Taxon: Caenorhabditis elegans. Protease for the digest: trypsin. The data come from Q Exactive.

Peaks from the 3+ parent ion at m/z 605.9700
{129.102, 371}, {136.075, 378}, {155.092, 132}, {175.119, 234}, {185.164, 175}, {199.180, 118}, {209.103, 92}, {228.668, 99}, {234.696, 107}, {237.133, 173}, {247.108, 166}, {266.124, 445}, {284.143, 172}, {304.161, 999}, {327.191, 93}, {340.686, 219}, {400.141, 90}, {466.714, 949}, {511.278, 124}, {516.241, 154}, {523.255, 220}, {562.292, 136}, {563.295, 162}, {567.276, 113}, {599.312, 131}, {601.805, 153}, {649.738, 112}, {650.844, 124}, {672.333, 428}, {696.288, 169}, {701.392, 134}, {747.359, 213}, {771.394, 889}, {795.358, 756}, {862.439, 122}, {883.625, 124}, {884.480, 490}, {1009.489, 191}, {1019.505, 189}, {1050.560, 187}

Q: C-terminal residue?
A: The residue is arginine (R).

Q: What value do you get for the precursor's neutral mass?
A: Computed: 1814.888 Da. Method: (m/z − 1.00728) × 3.

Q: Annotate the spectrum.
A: y1 at 175.119, int VH at 237.133, b2 at 266.124, y2 at 304.161, b8^2+ at 466.714, y9^2+ at 511.278, y4 at 516.241, b9^2+ at 523.255, y6 at 672.333, b6 at 696.288, y7 at 771.394, b7 at 795.358, y8 at 884.480

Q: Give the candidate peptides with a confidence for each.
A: HQSVEDVHIVGVPDER (0.99)

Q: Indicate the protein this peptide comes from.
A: Medium-chain acyl-CoA ligase ACSF2, mitochondrial (acs-1, Q9UAV8), residues 526 to 541.